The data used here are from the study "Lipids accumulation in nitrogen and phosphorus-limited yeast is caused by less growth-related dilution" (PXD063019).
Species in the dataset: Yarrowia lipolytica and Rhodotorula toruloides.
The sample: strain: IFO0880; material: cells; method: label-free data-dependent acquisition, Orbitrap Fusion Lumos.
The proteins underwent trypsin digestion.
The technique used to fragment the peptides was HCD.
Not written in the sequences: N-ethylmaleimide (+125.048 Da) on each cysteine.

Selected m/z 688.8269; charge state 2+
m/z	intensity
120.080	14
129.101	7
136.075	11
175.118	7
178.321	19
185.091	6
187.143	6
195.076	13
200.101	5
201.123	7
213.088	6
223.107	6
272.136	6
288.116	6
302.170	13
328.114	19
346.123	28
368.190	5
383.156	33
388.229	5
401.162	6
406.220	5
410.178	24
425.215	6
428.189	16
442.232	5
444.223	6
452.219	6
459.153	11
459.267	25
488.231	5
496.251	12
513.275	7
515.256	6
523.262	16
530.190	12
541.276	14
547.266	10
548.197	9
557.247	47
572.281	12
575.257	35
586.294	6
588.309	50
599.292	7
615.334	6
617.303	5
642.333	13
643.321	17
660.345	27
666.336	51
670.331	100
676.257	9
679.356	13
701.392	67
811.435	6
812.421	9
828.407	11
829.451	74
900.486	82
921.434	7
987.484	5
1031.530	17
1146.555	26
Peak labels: 175.118 -> y1 +R; 388.229 -> y3 +NV; 459.267 -> y4 +A; 588.309 -> y5 +E; 701.392 -> y6 +L; 829.451 -> y7 +Q; 900.486 -> y8 +A; 1031.530 -> y9 +M; 1146.555 -> y10 +D; 346.123 -> b3 +ETD; 548.197 -> b5 +MA; 676.257 -> b6 +Q; 811.435 -> y7-H2O; 812.421 -> y7-NH3; 406.220 -> y7-H2O²⁺; 442.232 -> y8-NH3²⁺; 213.088 -> b2-H2O; 328.114 -> b3-H2O; 459.153 -> b4-H2O; 530.190 -> b5-H2O; 200.101 -> int. AQ; 444.223 -> int. MAQL
Candidate: ETDMAQLEANVR (prob. 0.99)
Mods: none; Chemical formula: C55H93N17O22S; Share of listed intensity explained: 43%; Backbone bonds with an ion: 9 of 11; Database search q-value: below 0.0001; Neutral mass: 1375.639 Da; Peptide ends: one end was not made by the enzyme; Order taken from the database: E1-T2, N10-V11